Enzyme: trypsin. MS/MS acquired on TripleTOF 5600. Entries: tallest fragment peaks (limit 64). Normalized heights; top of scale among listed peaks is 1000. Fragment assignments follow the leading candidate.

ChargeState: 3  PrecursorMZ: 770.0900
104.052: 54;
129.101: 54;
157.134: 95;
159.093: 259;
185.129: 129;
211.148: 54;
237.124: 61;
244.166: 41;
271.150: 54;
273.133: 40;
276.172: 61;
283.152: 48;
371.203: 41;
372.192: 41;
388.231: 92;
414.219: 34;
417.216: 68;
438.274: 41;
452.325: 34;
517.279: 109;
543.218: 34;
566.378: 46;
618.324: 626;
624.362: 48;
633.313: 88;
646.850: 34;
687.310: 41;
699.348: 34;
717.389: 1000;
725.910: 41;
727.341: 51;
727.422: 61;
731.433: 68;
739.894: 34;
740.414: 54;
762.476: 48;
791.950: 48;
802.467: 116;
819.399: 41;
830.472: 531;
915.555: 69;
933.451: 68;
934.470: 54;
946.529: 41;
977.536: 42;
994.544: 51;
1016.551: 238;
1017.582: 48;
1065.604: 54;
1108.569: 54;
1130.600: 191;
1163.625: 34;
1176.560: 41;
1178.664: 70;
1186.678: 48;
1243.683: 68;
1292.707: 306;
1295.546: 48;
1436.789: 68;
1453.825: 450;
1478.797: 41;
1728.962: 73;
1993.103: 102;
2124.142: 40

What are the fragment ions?
y3 +NVR: 388.231
y4 +E: 517.279
y5 +T: 618.324
y6 +V: 717.389
y7 +L: 830.472
y8 +W: 1016.551
y9 +N: 1130.600
y10 +L: 1243.683
y12 +PL: 1453.825
y12^2: 727.422
y14 +FK: 1728.962
y15^2 +Y: 946.529
y16 +T: 1993.103
y17 +M: 2124.142
b2 +AL: 185.129
b4 +MT: 417.216
b6 +YF: 727.341
b10: 1178.664
b11 +N: 1292.707
b11^2: 646.850
b12 +W: 1478.797
b12^2: 739.894
y3-NH3: 371.203
y12-NH3: 1436.789
b8-H2O: 934.470
a2: 157.134
int. FK: 276.172
int. PLLN: 438.274
int. KPLL: 452.325
Imm-M: 104.052
Imm-W: 159.093

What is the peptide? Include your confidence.
ALMTYFKPLLNWLVTENVR, probability 99%

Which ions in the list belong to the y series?
y3, y4, y5, y6, y7, y8, y9, y10, y12, y14, y15, y16 and y17.